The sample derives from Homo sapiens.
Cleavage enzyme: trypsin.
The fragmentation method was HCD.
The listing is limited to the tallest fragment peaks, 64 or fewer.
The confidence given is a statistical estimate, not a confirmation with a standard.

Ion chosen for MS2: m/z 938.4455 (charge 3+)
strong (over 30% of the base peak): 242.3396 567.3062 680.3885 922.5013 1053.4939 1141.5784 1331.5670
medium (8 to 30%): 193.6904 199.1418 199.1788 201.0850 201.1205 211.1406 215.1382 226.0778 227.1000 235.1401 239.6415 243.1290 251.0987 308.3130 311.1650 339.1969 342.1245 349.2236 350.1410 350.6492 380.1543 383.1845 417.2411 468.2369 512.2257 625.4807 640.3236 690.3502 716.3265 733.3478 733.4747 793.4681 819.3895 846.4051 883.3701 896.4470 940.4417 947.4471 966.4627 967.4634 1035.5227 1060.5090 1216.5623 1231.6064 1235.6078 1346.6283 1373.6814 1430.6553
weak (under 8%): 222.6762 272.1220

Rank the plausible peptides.
1. PIQEVLIEMTDGGVDYSFEC(+57.02)IGNVK	99%

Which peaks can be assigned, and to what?
417.2411 (y4+), 690.3502 (y6+), 819.3895 (y7+), 966.4627 (y8+), 1053.4939 (y9+), 1216.5623 (y10+), 1331.5670 (y11+), 1430.6553 (y12+), 211.1406 (b2+), 339.1969 (b3+), 468.2369 (b4+), 567.3062 (b5+), 680.3885 (b6+), 793.4681 (b7+), 922.5013 (b8+), 1035.5227 (b9-H2O+), 215.1382 (IE-CO internal), 243.1290 (IE internal), 251.0987 (YS internal), 272.1220 (GVD internal), 967.4634 (y8+ isotope)

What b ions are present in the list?
b2, b3, b4, b5, b6, b7 and b8.